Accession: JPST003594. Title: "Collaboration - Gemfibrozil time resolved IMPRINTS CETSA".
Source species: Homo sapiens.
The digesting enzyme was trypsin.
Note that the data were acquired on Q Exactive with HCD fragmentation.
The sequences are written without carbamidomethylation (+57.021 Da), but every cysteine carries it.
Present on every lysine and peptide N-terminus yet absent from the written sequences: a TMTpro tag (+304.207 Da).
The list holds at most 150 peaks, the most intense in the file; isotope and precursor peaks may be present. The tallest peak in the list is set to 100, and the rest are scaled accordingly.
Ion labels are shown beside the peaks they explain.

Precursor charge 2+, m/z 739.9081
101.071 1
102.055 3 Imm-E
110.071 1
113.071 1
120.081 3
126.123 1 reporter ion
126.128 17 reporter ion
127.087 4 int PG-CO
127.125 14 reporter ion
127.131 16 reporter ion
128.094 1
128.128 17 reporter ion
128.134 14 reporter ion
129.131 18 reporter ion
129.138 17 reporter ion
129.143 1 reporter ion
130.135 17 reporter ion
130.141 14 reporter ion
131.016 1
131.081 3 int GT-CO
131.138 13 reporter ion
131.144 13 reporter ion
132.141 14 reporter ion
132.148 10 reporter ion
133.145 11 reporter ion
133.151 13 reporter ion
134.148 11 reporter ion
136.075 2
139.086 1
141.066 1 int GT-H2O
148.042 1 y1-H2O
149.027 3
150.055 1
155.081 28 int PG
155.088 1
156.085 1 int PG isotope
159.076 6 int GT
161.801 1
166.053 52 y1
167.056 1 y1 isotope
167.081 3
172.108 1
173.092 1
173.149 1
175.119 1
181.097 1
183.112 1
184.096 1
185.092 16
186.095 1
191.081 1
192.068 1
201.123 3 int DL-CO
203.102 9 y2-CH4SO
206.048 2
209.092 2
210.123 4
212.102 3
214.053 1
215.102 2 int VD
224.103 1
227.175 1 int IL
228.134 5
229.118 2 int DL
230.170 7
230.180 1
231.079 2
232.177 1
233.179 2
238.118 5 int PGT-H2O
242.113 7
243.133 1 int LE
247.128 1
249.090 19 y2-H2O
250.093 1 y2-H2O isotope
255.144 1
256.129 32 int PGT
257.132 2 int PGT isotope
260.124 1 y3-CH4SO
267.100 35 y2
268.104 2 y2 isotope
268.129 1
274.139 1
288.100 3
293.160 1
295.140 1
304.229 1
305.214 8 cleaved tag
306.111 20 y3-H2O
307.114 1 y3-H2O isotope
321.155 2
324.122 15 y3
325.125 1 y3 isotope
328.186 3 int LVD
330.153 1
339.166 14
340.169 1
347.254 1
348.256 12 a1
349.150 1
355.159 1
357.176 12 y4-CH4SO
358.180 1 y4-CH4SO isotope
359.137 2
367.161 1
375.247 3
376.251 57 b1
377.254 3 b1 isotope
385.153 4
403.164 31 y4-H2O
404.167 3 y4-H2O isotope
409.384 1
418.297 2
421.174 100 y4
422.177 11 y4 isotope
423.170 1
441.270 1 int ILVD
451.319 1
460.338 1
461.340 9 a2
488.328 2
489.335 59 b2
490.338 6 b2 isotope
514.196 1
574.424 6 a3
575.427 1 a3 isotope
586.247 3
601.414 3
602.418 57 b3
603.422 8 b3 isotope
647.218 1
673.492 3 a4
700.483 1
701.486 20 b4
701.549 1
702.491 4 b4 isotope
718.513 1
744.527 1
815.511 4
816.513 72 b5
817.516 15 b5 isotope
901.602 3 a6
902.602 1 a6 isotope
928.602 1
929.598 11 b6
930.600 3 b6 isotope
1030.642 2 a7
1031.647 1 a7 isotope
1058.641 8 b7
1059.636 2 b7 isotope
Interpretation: AILVDLEPGTM[+15.9949]
ID confidence: very high, 99%
Modified residues: oxidation on M11
Chemical formula: C59[13C]7H112N12[15N]2O21S
Calculated mass: 1477.8023 Da
Mass error: -0.4 ppm
Explained intensity: 88%
Bonds covered: 10 of 10
Measured neutral mass: 1477.802 Da
Cleavage: one end was not made by the enzyme